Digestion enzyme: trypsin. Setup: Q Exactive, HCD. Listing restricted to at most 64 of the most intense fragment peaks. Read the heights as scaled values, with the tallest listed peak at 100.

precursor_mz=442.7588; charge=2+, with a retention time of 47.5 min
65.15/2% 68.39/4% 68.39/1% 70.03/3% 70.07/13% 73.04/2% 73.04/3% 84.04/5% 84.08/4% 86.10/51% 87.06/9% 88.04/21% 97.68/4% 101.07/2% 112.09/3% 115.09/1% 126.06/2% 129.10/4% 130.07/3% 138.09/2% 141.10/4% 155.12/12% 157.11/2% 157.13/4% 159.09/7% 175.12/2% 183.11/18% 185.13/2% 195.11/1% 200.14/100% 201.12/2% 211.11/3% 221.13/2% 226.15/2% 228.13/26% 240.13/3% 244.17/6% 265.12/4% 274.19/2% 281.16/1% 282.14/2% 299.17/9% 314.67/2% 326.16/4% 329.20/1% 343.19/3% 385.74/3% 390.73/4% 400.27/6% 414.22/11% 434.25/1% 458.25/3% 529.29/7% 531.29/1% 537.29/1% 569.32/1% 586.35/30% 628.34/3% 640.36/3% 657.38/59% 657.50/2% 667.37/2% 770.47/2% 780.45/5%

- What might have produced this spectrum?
  NLAWRPK (confidence 0.99)

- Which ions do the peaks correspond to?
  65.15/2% [none] 68.39/4% [none] 68.39/1% [none] 70.03/3% [none] 70.07/13% [imm(P)] 73.04/2% [none] 73.04/3% [none] 84.04/5% [none] 84.08/4% [imm(K-NH3)] 86.10/51% [imm(L/I)] 87.06/9% [a1] 88.04/21% [none] 97.68/4% [none] 101.07/2% [none] 112.09/3% [imm(R-NH3)] 115.09/1% [none] 126.06/2% [none] 129.10/4% [y1-H2O] 130.07/3% [none] 138.09/2% [none] 141.10/4% [none] 155.12/12% [none] 157.11/2% [none] 157.13/4% [int(LA-CO)] 159.09/7% [imm(W)] 175.12/2% [none] 183.11/18% [none] 185.13/2% [int(LA)] 195.11/1% [none] 200.14/100% [a2] 201.12/2% [none] 211.11/3% [b2-NH3] 221.13/2% [none] 226.15/2% [y2-H2O] 228.13/26% [b2] 240.13/3% [none] 244.17/6% [y2] 265.12/4% [none] 274.19/2% [none] 281.16/1% [b3-H2O] 282.14/2% [b3-NH3] 299.17/9% [b3] 314.67/2% [none] 326.16/4% [none] 329.20/1% [y5²⁺] 343.19/3% [int(WR)] 385.74/3% [y6²⁺] 390.73/4% [none] 400.27/6% [y3] 414.22/11% [int(AWR)] 434.25/1% [precursor-NH3²⁺] 458.25/3% [none] 529.29/7% [none] 531.29/1% [none] 537.29/1% [none] 569.32/1% [y4-NH3] 586.35/30% [y4] 628.34/3% [none] 640.36/3% [y5-NH3] 657.38/59% [y5] 657.50/2% [none] 667.37/2% [none] 770.47/2% [y6] 780.45/5% [none]